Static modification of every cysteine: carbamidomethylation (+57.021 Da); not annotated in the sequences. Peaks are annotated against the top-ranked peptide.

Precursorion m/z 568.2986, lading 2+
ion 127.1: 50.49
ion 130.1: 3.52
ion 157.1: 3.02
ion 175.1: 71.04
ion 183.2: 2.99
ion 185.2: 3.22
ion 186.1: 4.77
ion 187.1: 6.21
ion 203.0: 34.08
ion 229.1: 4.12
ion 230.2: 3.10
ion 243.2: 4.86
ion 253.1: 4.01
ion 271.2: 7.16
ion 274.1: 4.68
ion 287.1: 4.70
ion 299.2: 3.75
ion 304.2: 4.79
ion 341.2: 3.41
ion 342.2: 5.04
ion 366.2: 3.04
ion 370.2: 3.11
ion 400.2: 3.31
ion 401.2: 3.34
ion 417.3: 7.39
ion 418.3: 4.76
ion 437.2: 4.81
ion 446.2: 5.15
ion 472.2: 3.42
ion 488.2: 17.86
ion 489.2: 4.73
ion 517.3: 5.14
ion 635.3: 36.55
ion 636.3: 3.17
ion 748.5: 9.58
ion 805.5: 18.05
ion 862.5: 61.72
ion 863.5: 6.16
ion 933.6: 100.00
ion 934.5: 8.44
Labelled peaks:
| m/z | ion |
|---|---|
| 304.2 | y2 |
| 417.3 | y3 |
| 488.2 | y4 |
| 635.3 | y5 |
| 748.5 | y6 |
| 805.5 | y7 |
| 862.5 | y8 |
| 933.6 | y9 |
| 203.0 | b2 |
| 274.1 | b3 |
| 157.1 | y1-H2O |
| 287.1 | y2-NH3 |
| 400.2 | y3-NH3 |
| 185.2 | b2-H2O |
| 370.2 | b5-H2O |
| 175.1 | y1 or a2 |
| 489.2 | y4 iso1 |
| 636.3 | y5 iso1 |
| 863.5 | y8 iso1 |
| 934.5 | y9 iso1 |
Sequence: AMAGGLFAIER (very strong)
PTMs: none
Calculated mass: 1134.5856 Da
Protein: N-acetylgalactosaminyltransferase 7 (GALNT7, Q86SF2)
Organism: Homo sapiens

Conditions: Species: Homo sapiens. Proteomic profiling of nine commonly used hepatocellular carcinoma cell lines, with each cell line's digest fractionated by high-pH reversed-phase chromatography into six fractions and analysed by data-dependent LC-MS/MS. The aim is a proteome overview of the cell lines and a spectral library for DIA quantification. The runs here are the six fractions of one replicate of the HCCLM3 cell line. Sample conditions: run type: fraction series; strain: HCCLM3; material: cultured cells; health: hepatocellular carcinoma; medium: DMEM with 10% fetal bovine serum; extract: whole-cell lysate tryptic peptides, high-pH reversed-phase fractionated; fraction: 5. Proteins were proteolysed with trypsin. The instrument was Q Exactive HF, and the fragmentation method was HCD. Low-resolution MS/MS; allow 0.5 m/z on fragment masses.